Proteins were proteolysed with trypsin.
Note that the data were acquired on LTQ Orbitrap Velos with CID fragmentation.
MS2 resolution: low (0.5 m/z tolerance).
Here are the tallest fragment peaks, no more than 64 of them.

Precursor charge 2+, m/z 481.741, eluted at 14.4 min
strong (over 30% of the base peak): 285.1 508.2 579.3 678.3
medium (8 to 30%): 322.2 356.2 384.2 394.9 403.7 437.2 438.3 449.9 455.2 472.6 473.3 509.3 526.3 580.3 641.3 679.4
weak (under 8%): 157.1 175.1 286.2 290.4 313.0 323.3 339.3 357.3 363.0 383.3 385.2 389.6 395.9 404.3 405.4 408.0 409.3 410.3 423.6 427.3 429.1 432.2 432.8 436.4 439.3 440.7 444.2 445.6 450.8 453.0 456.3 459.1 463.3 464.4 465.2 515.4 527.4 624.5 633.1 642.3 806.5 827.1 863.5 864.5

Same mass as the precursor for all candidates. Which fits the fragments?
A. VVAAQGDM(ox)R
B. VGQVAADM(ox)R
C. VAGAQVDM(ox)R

It is B, VGQVAADM(ox)R. Series b and y, matched ions: 7 for A, 18 for B and 8 for C.

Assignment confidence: confident, 99%
Interpreted peaks:
y1	175.1
b3	285.1
y2	322.2
a4	356.2
b4	384.2
b4 isotope	385.2
y7-H2O²⁺	394.9
y7²⁺	403.7
a5	427.3
y8²⁺	432.2
y3	437.2
b5	455.2
b5 isotope	456.3
p-H2O²⁺	472.6
y4	508.2
b6	526.3
b6 isotope	527.4
y5	579.3
y5 isotope	580.3
b7	641.3
b7 isotope	642.3
y6	678.3
y6 isotope	679.4
y8	863.5
y8 isotope	864.5